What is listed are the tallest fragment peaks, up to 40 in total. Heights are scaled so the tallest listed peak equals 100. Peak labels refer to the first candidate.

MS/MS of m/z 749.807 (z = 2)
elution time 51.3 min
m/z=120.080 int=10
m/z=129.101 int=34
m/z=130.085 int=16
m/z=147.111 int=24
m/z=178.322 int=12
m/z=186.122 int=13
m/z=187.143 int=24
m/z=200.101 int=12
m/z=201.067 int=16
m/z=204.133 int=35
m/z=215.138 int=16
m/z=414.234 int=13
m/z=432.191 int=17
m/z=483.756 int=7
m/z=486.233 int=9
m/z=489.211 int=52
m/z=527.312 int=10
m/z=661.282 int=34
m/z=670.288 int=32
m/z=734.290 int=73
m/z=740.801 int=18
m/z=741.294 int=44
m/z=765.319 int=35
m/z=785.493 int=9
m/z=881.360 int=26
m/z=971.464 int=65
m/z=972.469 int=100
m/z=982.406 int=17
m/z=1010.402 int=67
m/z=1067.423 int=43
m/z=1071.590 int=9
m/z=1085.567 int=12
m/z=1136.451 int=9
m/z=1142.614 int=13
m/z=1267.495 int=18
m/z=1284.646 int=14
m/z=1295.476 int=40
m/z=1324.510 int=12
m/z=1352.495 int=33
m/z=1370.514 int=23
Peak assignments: 147.111: y1 +K, 204.133: y2 +G, 432.191: y3 +C[Nethylmaleimide], 489.211: y4 +G, 765.319: y6 +FE, 734.290: b5, 881.360: b6 +F, 1010.402: b7 +E, 1067.423: b8 +G, 1295.476: b9 +C[Nethylmaleimide], 1352.495: b10 +G, 129.101: y1-H2O, 130.085: y1-NH3, 186.122: y2-H2O, 982.406: a7, 1324.510: a10, 740.801: precursor-H2O++, 741.294: precursor-NH3++, 120.080: F immonium
Putative peptide: RYAC[Nethylmaleimide]DFEGC[Nethylmaleimide]GK
Confidence: 0.99
Close rivals: -
Modified residues: N-ethylmaleimide on C4 and N-ethylmaleimide on C9 | Elemental formula: C64H91N17O21S2 | Calculated monoisotopic mass: 1497.6017 Da | Share of listed intensity explained: 57% | Bond coverage: 6 of 10 | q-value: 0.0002 | Neutral mass: 1497.599 Da | Order not shown by the fragments: R1-D5

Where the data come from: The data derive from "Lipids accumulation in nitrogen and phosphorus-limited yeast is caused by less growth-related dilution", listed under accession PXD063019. The study covers Yarrowia lipolytica and Rhodotorula toruloides. Sample conditions: strain: IFO0880; material: cells; method: label-free data-dependent acquisition, Orbitrap Fusion Lumos. Digestion of the proteins employed trypsin. Acquired with HCD fragmentation.